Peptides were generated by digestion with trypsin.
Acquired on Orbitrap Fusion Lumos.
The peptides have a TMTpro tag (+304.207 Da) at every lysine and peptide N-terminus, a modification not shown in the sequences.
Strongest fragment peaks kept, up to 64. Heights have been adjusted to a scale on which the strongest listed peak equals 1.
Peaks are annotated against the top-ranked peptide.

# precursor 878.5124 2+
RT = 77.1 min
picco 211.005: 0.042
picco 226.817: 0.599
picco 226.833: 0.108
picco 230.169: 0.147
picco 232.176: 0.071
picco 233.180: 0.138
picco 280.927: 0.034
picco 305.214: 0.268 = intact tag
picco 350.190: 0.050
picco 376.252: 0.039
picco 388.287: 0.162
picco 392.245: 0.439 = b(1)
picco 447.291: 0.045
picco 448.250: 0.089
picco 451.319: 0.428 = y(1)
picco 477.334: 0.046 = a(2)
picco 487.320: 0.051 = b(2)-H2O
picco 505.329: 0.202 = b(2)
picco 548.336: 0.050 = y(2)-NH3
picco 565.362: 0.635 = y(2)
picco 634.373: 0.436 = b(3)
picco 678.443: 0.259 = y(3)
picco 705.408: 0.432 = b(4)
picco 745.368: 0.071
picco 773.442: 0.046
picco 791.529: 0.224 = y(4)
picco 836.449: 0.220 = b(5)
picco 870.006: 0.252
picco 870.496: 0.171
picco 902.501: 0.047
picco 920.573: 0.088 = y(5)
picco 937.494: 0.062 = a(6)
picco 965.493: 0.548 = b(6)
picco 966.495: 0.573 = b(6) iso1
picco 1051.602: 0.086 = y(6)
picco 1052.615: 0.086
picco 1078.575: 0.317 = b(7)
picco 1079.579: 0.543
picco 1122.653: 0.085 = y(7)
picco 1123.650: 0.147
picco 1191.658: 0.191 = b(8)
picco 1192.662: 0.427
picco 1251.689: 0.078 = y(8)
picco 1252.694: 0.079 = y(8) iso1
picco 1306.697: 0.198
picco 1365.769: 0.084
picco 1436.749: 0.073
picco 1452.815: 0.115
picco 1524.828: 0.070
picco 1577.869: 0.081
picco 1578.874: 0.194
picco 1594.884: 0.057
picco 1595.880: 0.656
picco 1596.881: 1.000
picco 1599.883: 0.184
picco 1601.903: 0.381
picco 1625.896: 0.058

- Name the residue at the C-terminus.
  Residue: lysine (K).

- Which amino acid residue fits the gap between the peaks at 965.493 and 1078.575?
  Taking the difference yields 113.082, in agreement with leucine or isoleucine (L/I), residue mass 113.084.

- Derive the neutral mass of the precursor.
  The m/z less the proton mass (1.00728), all multiplied by 2, is 1755.010 Da.

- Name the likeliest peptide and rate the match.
  - SIEAMELINK, 99%

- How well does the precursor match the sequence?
  Calc. m/z 878.5122, error +0.3 ppm.